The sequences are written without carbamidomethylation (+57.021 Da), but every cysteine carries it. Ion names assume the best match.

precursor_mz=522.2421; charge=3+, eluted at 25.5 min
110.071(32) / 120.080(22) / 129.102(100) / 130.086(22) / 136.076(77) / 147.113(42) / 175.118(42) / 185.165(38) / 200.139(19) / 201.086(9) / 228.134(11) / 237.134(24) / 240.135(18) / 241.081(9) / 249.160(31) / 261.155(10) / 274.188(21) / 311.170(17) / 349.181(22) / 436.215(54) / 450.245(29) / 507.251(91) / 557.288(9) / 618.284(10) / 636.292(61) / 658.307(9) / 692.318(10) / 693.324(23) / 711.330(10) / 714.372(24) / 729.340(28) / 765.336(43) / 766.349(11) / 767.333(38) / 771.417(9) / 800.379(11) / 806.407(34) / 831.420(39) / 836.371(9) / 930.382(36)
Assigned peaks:
175.12 y1 +R
349.18 y3 +SS
436.22 y4 +S
507.25 y5 +A
636.29 y6 +E
765.34 y7 +E
836.37 y8 +A
658.31 b6
729.34 b7 +A
800.38 b8 +A
618.28 y6-H2O
240.14 b2-H2O
711.33 b7-H2O
Match: EKEEAAAAEEASSSR [99%]
PTMs: none
Formula: C61H101N19O29
Theoretical neutral mass: 1563.7013 Da
Mass error: +2.1 ppm
Matched intensity: 35%
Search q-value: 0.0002
Protein: Uncharacterized protein (MEDL_27688, A0A8S3RZL4)
Location: 257-271
Species: Mytilus edulis
Order not shown by the fragments: E1-A6

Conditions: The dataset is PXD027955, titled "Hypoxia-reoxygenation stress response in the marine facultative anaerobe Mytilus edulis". The sample derives from Mytilus edulis. Sample details: material: digestive gland mitochondria; extract: phosphoprotein enrichment; treatment: normoxic control. Digestion of the proteins employed trypsin. The mass spectrometer used for acquisition was Q Exactive.